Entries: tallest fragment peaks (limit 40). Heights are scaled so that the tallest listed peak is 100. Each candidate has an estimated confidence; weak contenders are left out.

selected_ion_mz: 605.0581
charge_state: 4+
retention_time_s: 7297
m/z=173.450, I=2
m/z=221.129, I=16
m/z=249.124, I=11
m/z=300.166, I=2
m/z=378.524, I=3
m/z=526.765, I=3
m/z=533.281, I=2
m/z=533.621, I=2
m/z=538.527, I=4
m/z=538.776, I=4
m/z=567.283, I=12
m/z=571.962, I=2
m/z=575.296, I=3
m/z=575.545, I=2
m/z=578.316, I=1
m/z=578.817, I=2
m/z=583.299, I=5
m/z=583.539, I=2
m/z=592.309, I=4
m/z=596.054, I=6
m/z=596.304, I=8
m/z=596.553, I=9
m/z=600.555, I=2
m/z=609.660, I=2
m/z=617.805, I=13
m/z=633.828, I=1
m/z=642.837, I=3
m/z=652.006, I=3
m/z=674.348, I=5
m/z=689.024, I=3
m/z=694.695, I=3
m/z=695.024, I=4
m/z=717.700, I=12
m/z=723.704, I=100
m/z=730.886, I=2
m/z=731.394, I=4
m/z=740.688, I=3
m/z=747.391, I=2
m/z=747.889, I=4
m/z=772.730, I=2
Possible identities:
* TFSQQLDHLLTPPERYGVC[+57.0215]R (0.99)
Calculated mass: 2416.1958 Da; Error: +3.1 ppm; Backbone bonds with an ion: 10 of 19; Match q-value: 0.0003; Source protein: Delphilin (Grid2ip, Q0QWG9); Position in protein: 384-403; Precursor neutral mass: 2416.203 Da
Interpreted peaks:
  567.283 y9 2+
  378.524 y9 3+
  617.805 y10 2+ +T
  674.348 y11 2+ +L
  730.886 y12 2+ +L
  533.281 y13 3+ +H
  652.006 y16 3+ +QLD
  694.695 y17 3+ +Q
  723.704 y18 3+ +S
  772.730 y19 3+ +F
  249.124 b2 +TF
  592.309 b10 2+
  642.837 b11 2+ +T
  695.024 b18 3+
  526.765 b9-H2O 2+
  583.299 b10-H2O 2+
  633.828 b11-H2O 2+
  221.129 a2
  600.555 precursor-H2O 4+
  533.621 y13 3+ isotope
  731.394 y12 2+ isotope

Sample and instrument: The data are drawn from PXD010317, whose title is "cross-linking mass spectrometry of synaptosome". The sample derives from Mus musculus. Recorded for this sample: run type: fraction series; strain: C57BL/6; material: cerebellum; extract: synaptosome fraction; treatment: DSSO cross-linking; fraction: SCX fraction 19. The enzyme used for digestion was trypsin. Mass spectrometer: LTQ Orbitrap Elite. Fragmentation method: CID.